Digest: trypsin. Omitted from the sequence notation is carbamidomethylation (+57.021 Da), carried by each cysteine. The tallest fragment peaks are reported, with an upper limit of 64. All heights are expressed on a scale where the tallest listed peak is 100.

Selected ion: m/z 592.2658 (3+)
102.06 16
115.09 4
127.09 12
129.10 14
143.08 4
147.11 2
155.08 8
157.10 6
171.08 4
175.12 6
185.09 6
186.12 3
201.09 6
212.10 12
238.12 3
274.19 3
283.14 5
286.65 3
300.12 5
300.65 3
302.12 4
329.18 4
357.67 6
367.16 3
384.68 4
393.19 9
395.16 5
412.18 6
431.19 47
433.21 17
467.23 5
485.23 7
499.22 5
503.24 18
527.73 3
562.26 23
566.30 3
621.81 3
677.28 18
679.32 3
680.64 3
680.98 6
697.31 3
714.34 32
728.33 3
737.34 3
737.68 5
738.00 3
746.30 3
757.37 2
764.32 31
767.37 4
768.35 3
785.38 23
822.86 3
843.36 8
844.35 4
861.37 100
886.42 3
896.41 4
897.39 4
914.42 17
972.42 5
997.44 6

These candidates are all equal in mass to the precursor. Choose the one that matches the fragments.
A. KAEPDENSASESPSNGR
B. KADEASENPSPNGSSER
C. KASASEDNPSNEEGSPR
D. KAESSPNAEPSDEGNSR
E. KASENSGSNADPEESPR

The answer is D, KAESSPNAEPSDEGNSR. Series b and y, matched ions: 3 for A, 1 for B, 1 for C, 15 for D and 3 for E.

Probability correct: 99%
Fragment ions: y1 (175.12), y4 (433.21), y5 (562.26), y6 (677.28), y7 (764.32), y8 (861.37), y8(2+) (431.19), b3 (329.18), b5 (503.24), b6(2+) (300.65), b7 (714.34), b7(2+) (357.67), b8 (785.38), b8(2+) (393.19), b9 (914.42), y7-H2O (746.30), y8-H2O (843.36), y8-NH3 (844.35), b5-H2O (485.23), b8-H2O (767.37), b8-NH3 (768.35), b8-NH3(2+) (384.68), b9-H2O (896.41), b9-NH3 (897.39), a9 (886.42), int SP-CO (157.10), int SP (185.09), int AE (201.09), int PN (212.10), int PNA (283.14), int PSD (300.12), int PNAE (412.18), imm(E) (102.06)